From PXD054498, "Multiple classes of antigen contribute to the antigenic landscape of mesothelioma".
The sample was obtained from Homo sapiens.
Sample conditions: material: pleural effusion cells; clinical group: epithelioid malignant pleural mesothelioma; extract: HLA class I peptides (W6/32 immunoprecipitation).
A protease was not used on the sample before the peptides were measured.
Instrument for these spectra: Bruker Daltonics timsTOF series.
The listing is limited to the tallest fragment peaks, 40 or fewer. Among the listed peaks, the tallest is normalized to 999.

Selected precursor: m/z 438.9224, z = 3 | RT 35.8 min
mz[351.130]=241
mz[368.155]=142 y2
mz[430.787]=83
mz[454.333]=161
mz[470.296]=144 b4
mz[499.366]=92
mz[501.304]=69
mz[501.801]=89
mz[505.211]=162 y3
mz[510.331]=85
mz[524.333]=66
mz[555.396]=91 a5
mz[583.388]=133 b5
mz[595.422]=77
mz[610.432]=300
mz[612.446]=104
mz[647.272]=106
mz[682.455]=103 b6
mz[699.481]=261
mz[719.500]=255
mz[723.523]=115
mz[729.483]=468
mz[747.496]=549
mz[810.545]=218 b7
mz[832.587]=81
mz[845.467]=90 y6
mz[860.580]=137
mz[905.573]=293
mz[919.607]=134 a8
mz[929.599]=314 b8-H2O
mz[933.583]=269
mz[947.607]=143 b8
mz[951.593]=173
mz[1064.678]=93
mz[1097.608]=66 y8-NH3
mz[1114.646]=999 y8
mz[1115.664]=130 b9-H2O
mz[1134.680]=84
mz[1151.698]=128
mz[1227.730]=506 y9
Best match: SLIRLVKHWY
Certainty: fair
Runners-up: SLLRLVKHWY (speculative)
The I/L forms fit the peaks equally well.